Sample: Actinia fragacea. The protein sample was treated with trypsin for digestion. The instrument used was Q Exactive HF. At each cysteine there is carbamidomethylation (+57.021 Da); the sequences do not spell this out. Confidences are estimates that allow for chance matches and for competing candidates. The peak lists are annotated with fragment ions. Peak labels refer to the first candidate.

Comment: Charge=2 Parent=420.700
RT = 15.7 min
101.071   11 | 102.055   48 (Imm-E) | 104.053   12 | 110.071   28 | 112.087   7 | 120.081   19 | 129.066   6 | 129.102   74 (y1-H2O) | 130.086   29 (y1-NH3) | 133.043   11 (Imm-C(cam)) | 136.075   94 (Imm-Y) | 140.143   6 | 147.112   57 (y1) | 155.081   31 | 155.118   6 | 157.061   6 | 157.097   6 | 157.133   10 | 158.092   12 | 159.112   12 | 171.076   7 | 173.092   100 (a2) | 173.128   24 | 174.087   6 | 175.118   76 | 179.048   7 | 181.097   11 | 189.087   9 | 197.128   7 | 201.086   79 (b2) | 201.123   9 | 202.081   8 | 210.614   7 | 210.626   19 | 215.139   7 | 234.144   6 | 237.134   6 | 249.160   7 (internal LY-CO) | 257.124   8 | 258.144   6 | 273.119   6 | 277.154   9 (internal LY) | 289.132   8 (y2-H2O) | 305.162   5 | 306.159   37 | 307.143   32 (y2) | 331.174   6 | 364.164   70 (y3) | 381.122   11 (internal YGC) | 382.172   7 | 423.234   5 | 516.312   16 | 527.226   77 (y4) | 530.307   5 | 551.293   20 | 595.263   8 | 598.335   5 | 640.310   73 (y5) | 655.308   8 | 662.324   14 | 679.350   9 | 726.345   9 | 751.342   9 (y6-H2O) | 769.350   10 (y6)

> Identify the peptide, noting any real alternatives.
AELYGCK
How sure: 99%
Other contenders: -

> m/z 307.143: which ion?
m/z 307.143 is due to y2, that is, the last 2 residues (CK), charge 1+.